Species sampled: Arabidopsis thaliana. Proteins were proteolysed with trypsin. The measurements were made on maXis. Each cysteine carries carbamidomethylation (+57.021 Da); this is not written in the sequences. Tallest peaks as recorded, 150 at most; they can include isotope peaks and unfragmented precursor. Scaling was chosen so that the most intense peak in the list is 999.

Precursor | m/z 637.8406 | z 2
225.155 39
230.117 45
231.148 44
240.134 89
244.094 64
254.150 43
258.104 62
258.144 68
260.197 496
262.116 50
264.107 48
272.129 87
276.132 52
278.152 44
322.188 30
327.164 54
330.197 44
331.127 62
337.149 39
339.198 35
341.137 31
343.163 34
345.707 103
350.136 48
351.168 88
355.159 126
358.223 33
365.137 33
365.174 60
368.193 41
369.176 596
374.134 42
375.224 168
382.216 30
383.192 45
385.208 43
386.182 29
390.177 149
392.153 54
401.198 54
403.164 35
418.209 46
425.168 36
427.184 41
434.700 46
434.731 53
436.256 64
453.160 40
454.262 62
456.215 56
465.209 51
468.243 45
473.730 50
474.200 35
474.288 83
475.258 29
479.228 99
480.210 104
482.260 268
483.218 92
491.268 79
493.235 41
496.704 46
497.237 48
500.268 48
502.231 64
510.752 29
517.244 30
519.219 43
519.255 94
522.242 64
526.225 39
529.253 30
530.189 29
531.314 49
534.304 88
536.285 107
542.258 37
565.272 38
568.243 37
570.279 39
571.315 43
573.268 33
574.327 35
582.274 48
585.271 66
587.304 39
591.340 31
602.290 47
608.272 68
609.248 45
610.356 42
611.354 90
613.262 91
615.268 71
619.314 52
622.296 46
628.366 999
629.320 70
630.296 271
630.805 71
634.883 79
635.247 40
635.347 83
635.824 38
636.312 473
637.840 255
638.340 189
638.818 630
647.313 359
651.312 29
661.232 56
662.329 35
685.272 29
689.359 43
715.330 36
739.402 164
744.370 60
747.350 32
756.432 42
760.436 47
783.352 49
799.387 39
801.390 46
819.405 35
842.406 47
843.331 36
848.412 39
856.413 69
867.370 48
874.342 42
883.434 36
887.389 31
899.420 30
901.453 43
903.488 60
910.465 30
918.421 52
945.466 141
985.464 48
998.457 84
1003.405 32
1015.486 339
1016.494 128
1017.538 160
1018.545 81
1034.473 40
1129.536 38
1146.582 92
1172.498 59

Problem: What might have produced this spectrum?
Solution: KENFQPGVDIK
Estimated probability: 99%

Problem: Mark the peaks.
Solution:
y6 628.366
PGVD internal 369.176
y2 260.197
b5 647.313
b9 1015.486
b5-17 630.296
PGVDI internal 482.260
precursor^2 637.840
precursor^2 M+1 638.340
y3 375.224
y7-17 739.402
y9 1017.538
NFQ internal 390.177
b9 M+1 1016.494
b3-17 355.159
b4 519.255
y10 1146.582
b2-18 240.134
b9-17 998.457
y4 474.288
y9 M+1 1018.545
precursor-17^2 629.320
b2 258.144
EN internal 244.094
b4-17 502.231
b6 744.370
y8 903.488
b7^2 401.198
FQ internal 276.132
NF internal 262.116
y5 531.314
y9-18^2 500.268
b7 801.390
ENFQ internal 519.219
GVDI internal 385.208
PGV internal 254.150
y7 756.432
y6-18 610.356
y10-17^2 565.272
y10-17 1129.536
b8-17 883.434

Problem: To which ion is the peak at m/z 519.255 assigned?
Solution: m/z 519.255 = b4; the first 4 residues (KENF), charge 1+.

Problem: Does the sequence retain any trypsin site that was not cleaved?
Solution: Missed sites: 1, after K1.